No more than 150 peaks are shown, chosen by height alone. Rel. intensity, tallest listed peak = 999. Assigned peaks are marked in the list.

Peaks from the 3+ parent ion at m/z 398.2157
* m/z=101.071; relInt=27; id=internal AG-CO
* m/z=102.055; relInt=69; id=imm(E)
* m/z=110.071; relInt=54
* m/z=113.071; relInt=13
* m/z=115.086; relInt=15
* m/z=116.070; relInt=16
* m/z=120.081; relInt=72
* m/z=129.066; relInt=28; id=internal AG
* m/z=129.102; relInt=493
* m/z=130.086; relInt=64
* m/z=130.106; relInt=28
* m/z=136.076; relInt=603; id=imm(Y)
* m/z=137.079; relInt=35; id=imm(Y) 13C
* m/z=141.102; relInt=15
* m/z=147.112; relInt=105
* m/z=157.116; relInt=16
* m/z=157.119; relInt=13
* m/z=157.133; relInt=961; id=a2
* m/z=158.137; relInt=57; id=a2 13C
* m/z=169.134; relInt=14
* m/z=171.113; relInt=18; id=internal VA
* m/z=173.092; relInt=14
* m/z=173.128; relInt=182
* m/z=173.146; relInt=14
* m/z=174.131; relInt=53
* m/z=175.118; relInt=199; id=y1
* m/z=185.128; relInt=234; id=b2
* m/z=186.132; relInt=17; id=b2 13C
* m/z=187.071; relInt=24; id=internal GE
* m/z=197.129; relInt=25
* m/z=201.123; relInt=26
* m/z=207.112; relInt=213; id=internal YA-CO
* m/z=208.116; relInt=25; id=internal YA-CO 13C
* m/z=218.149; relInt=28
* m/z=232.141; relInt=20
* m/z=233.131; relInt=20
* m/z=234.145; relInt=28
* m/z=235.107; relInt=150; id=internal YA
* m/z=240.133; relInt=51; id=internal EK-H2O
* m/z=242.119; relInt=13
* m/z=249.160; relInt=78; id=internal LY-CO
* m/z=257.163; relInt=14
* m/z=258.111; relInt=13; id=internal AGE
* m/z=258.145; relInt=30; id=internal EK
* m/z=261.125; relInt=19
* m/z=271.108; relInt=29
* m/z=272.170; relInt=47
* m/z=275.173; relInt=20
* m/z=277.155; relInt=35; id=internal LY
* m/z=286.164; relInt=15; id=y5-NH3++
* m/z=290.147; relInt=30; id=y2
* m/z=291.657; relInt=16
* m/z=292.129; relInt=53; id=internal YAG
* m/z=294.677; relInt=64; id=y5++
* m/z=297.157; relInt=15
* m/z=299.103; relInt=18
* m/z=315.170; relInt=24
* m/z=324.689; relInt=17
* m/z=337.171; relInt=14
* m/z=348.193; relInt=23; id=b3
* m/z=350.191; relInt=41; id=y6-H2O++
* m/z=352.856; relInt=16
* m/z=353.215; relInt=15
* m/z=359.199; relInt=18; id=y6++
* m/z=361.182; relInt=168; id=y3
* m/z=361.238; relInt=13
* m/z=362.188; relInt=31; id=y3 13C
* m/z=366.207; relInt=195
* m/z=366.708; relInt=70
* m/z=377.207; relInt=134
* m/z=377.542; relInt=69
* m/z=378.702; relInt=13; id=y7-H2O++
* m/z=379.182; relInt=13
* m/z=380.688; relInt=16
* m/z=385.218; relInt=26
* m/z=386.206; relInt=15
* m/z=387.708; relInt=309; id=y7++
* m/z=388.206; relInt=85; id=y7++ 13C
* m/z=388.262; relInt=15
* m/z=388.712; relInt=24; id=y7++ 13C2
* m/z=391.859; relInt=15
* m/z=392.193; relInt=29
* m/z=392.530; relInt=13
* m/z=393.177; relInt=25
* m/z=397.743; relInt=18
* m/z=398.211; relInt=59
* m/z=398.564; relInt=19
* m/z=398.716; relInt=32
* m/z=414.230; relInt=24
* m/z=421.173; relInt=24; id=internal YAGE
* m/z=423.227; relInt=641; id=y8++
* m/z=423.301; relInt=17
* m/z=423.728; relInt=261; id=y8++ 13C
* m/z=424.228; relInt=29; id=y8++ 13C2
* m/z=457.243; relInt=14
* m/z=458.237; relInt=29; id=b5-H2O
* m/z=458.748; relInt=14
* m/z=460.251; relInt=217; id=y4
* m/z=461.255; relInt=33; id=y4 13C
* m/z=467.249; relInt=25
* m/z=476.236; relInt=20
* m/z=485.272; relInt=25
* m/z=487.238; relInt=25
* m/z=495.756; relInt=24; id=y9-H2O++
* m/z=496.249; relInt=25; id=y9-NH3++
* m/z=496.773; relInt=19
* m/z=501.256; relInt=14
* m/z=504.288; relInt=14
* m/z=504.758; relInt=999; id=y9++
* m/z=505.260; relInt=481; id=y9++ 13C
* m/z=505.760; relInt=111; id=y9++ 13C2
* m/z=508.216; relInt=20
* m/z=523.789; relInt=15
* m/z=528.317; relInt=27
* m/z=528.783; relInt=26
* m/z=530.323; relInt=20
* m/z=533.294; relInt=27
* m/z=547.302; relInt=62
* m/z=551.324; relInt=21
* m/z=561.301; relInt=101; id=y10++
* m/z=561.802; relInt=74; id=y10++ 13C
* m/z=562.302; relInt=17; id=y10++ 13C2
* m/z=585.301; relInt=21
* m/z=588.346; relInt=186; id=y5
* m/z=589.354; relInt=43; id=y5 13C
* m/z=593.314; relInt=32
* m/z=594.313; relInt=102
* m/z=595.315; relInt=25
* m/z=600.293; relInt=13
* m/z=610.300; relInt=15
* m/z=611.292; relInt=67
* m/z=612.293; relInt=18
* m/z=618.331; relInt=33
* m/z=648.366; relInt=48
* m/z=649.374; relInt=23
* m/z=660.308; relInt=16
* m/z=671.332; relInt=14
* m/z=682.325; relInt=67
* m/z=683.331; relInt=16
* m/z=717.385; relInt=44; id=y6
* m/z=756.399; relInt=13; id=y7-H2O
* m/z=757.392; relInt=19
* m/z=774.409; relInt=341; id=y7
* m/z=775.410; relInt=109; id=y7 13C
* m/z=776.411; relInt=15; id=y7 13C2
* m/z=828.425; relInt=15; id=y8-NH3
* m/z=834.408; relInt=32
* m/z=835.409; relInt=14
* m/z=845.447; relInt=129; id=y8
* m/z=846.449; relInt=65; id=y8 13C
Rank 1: ALYAGEKVADR (0.99)
Modified residues: none
Calculated mass: 1191.6248 Da
Error: +0.4 ppm
Share of listed intensity explained: 70%
Bond coverage: 10 of 10
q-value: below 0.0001
Protein: YtxH domain-containing protein (DW712_04500, A0A139KM07)
Taxon: Bacteroides intestinalis
Stretches of unproven order: none

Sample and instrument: Proteins were digested with trypsin. Instrument: Orbitrap Exploris 480 (fragmentation by HCD).